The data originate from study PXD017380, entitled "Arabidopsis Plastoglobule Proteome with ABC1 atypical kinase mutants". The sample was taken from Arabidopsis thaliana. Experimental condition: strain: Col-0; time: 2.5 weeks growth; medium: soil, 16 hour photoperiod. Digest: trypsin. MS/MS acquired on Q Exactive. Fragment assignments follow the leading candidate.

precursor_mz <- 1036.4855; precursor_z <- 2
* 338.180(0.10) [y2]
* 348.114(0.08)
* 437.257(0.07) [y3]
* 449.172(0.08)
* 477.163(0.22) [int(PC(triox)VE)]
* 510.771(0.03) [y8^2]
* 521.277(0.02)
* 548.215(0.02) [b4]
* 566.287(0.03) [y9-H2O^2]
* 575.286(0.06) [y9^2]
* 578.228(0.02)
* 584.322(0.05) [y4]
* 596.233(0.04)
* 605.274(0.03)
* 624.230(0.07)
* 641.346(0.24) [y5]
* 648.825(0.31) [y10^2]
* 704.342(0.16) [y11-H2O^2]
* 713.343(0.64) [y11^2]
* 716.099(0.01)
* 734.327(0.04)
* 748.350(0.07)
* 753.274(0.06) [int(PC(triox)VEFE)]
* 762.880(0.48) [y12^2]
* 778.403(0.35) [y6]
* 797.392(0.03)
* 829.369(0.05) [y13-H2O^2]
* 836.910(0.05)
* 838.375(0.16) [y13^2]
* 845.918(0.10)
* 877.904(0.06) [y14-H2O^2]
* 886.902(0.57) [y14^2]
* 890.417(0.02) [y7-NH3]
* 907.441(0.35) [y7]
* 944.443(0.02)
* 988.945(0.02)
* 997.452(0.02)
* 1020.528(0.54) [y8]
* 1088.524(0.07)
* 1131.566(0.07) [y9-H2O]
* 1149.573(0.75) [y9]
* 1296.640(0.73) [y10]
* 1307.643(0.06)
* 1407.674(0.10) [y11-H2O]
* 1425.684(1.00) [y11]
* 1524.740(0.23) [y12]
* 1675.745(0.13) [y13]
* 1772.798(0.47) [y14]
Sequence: WIPC(triox)VEFELEHGFVYR (prob. 90%)
Monoisotopic mass: 2070.9509 Da; Mass error: +2.7 ppm; Bonds covered: 13 of 15; Neutral mass: 2070.956 Da; Stretches of unproven order: W1-I2, Y15-R16